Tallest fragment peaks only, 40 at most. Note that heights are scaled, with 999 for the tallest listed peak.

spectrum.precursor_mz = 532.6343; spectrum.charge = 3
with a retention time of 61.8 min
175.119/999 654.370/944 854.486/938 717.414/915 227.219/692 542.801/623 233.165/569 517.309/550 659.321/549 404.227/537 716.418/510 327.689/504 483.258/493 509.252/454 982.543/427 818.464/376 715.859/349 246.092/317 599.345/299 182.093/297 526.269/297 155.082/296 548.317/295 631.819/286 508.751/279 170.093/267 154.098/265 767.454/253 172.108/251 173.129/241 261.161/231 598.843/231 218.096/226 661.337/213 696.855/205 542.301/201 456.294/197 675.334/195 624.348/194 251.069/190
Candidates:
1. QALSTLQSIHLSAAR [0.99]
Mods: none; Intensity explained: 43%; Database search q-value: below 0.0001; Protein: 5-taurinomethyluridine-[tRNA] synthase subunit MTO1, mitochondrial isoform X1 (mto1, A0A8M3B787); Residues: 542-556; Organism: Danio rerio; Measured neutral mass: 1594.881 Da; Residues the ladder does not order: Q1-S4, S12-A14
Ion assignments:
175.119: y(1)
404.227: y(4)
517.309: y(5)
654.370: y(6)
327.689: y(6)²⁺
767.454: y(7)
854.486: y(8)
982.543: y(9)
548.317: y(10)²⁺
598.843: y(11)²⁺
182.093: b(2)-H2O
483.258: b(5)-H2O
172.108: a(2)
599.345: y(11)²⁺ isotope

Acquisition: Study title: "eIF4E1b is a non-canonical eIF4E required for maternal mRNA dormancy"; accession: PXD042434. The sample is from Danio rerio. Protease for the digest: trypsin. Ion dissociation was performed by HCD.